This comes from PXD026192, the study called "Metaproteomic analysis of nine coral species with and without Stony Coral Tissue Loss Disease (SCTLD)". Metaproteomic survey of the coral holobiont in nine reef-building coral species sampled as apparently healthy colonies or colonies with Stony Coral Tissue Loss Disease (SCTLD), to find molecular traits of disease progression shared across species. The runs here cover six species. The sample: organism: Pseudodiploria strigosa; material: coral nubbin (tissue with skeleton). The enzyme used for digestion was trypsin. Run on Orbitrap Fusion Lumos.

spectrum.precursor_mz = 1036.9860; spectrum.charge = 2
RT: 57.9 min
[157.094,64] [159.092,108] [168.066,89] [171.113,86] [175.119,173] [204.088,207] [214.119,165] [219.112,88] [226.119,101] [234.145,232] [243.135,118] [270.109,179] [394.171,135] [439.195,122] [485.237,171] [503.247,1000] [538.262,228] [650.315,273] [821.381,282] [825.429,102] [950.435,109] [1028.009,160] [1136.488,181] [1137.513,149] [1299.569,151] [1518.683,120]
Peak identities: {"imm. W": 159.092, "b2": 171.113, "NV internal": 214.119, "AF internal": 219.112, "y2": 234.145, "PGD internal": 270.109, "b5-18": 439.195, "y5-18": 485.237, "y5": 503.247, "b6-18": 538.262, "y6": 650.315, "y8": 821.381, "y11": 1299.569}
What it could be:
1) GLGDNVAFYWEGNFPGDSK	90%
Formula: C95H129N23O30 | Backbone bonds with an ion: 6 of 18